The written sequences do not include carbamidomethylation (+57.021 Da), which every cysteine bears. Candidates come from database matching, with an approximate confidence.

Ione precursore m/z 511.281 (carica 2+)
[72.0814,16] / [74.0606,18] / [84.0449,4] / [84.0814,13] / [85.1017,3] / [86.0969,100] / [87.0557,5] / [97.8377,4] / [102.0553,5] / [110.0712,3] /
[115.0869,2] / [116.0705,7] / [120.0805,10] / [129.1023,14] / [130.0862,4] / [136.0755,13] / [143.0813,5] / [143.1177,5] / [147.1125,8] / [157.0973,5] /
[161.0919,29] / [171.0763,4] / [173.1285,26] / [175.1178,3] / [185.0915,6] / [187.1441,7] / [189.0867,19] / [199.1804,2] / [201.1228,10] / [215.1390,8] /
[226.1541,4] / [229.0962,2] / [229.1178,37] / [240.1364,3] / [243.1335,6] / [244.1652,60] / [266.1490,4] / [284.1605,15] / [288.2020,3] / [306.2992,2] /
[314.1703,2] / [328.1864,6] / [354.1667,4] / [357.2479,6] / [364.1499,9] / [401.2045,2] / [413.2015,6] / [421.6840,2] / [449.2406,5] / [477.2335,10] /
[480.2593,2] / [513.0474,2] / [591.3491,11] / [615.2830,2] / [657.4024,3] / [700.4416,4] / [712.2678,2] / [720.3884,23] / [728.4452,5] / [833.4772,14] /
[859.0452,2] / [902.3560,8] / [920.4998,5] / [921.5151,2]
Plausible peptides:
* TSLEAYIPK - 99%
Cleavages seen: 7 of 8
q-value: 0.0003
Order taken from the database: A5-Y6
Ions assigned:
[72.0814,16] = ? / [74.0606,18] = a1 / [84.0449,4] = imm E-H2O / [84.0814,13] = imm K-NH3 / [85.1017,3] = ? / [86.0969,100] = imm L/I / [87.0557,5] = ? / [97.8377,4] = ? / [102.0553,5] = imm E / [110.0712,3] = ? /
[115.0869,2] = ? / [116.0705,7] = ? / [120.0805,10] = ? / [129.1023,14] = y1-H2O / [130.0862,4] = y1-NH3 / [136.0755,13] = imm Y / [143.0813,5] = ? / [143.1177,5] = ? / [147.1125,8] = y1 / [157.0973,5] = ? /
[161.0919,29] = a2 / [171.0763,4] = b2-H2O / [173.1285,26] = SL-CO internal / [175.1178,3] = ? / [185.0915,6] = ? / [187.1441,7] = ? / [189.0867,19] = b2 / [199.1804,2] = ? / [201.1228,10] = SL internal / [215.1390,8] = LE-CO internal /
[226.1541,4] = y2-H2O / [229.0962,2] = ? / [229.1178,37] = ? / [240.1364,3] = ? / [243.1335,6] = LE internal / [244.1652,60] = y2 / [266.1490,4] = ? / [284.1605,15] = b3-H2O / [288.2020,3] = ? / [306.2992,2] = ? /
[314.1703,2] = LEA internal / [328.1864,6] = ? / [354.1667,4] = ? / [357.2479,6] = y3 / [364.1499,9] = EAY internal / [401.2045,2] = SLEA internal / [413.2015,6] = b4-H2O / [421.6840,2] = ? / [449.2406,5] = ? / [477.2335,10] = LEAY internal /
[480.2593,2] = ? / [513.0474,2] = ? / [591.3491,11] = y5 / [615.2830,2] = ? / [657.4024,3] = ? / [700.4416,4] = ? / [712.2678,2] = ? / [720.3884,23] = y6 / [728.4452,5] = ? / [833.4772,14] = y7 /
[859.0452,2] = ? / [902.3560,8] = ? / [920.4998,5] = y8 / [921.5151,2] = ?

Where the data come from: Species of origin: Flavobacterium johnsoniae. Sample details: strain: CJ1827 (streptomycin-resistant derivative of ATCC 17061); material: cell lysate; medium: Casitone Yeast Extract (CYE); extract: anti-GFP co-immunoprecipitation after DSSO cross-linking. The protein sample was treated with trypsin for digestion. Note that the instrument was Q Exactive Plus. Processing: isotope clusters collapsed and converted to charge 1; other peaks left as measured.